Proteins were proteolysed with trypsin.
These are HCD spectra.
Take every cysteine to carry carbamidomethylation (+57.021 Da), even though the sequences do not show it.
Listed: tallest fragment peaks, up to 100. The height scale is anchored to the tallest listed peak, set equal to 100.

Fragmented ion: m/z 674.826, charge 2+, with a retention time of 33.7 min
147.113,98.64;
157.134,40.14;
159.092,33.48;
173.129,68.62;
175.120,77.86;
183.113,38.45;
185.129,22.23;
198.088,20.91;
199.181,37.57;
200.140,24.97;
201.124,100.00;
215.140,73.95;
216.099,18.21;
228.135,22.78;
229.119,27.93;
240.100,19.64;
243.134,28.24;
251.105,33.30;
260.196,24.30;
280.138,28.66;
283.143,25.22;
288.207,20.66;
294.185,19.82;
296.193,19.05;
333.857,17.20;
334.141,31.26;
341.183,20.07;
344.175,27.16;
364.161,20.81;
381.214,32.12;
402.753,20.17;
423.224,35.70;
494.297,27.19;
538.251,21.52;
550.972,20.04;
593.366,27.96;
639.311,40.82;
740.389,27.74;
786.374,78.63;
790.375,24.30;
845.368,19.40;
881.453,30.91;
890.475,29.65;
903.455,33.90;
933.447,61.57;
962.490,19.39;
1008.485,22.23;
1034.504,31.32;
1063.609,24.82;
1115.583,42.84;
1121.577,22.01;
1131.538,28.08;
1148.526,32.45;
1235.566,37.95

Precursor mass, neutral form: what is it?
By the relation M = (m/z − 1.00728) × 2, M is 1347.637 Da.

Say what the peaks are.
147.113: y1; 423.224: y3; 538.251: y4; 639.311: y5; 786.374: y6; 933.447: y7; 1148.526: y9; 1235.566: y10; 201.124: b2; 183.113: b2-H2O; 173.129: a2

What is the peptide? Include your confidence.
ISNTFFTDFEK, probability 99%